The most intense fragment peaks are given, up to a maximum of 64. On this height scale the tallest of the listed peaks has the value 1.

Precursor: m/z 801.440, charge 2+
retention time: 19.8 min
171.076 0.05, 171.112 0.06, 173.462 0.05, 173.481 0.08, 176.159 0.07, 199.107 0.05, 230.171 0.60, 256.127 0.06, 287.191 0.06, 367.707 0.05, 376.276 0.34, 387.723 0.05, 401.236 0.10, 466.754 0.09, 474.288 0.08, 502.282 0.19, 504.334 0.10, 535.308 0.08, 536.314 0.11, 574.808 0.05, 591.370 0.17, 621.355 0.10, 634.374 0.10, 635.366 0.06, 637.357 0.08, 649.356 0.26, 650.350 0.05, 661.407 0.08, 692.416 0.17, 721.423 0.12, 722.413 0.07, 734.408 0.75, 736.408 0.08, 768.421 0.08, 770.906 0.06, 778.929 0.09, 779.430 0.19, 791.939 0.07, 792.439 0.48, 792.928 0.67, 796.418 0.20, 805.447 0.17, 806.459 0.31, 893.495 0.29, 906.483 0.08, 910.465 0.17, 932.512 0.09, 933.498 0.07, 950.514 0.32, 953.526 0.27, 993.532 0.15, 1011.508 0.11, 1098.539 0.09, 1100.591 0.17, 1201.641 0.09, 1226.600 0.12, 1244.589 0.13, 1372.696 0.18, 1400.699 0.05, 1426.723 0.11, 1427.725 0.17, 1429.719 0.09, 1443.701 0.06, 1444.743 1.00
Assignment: [TMT6plex]-GNTFFNTSQK[TMT6plex] 99%
PTMs: a TMT 6/10/11-plex tag on the N-terminus and a TMT 6/10/11-plex tag on K10
Theoretical neutral mass: 1600.8615 Da
Intensity explained: 47%
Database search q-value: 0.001
Source protein: DNA-directed RNA polymerase subunit beta'' (rpoC2, Q7PCJ6)
Protein positions: 2380-2389
Protein's organism: Chlamydomonas reinhardtii
Neutral mass: 1600.865 Da
Residues the ladder does not order: none
Interpreted peaks:
171.076 0.05 [none], 171.112 0.06 [none], 173.462 0.05 [none], 173.481 0.08 [none], 176.159 0.07 [none], 199.107 0.05 [none], 230.171 0.60 [intact tag], 256.127 0.06 [none], 287.191 0.06 [b1], 367.707 0.05 [none], 376.276 0.34 [y1], 387.723 0.05 [none], 401.236 0.10 [b2], 466.754 0.09 [none], 474.288 0.08 [a3], 502.282 0.19 [b3], 504.334 0.10 [y2], 535.308 0.08 [none], 536.314 0.11 [none], 574.808 0.05 [none], 591.370 0.17 [y3], 621.355 0.10 [a4], 634.374 0.10 [none], 635.366 0.06 [none], 637.357 0.08 [none], 649.356 0.26 [b4], 650.350 0.05 [none], 661.407 0.08 [none], 692.416 0.17 [y4], 721.423 0.12 [none], 722.413 0.07 [none], 734.408 0.75 [none], 736.408 0.08 [none], 768.421 0.08 [a5], 770.906 0.06 [none], 778.929 0.09 [none], 779.430 0.19 [none], 791.939 0.07 [none], 792.439 0.48 [precursor-18(2+)], 792.928 0.67 [precursor-17(2+)], 796.418 0.20 [b5], 805.447 0.17 [none], 806.459 0.31 [y5], 893.495 0.29 [none], 906.483 0.08 [none], 910.465 0.17 [b6], 932.512 0.09 [none], 933.498 0.07 [none], 950.514 0.32 [none], 953.526 0.27 [y6], 993.532 0.15 [none], 1011.508 0.11 [b7], 1098.539 0.09 [b8], 1100.591 0.17 [y7], 1201.641 0.09 [y8], 1226.600 0.12 [b9], 1244.589 0.13 [none], 1372.696 0.18 [none], 1400.699 0.05 [none], 1426.723 0.11 [none], 1427.725 0.17 [none], 1429.719 0.09 [none], 1443.701 0.06 [none], 1444.743 1.00 [none]

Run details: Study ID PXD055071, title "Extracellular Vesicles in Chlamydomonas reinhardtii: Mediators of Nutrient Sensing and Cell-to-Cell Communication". The biological source of the sample is Chlamydomonas reinhardtii. Sample conditions: material: extracellular vesicles from culture medium. The protein sample was treated with trypsin for digestion. Acquired on Orbitrap Fusion with HCD.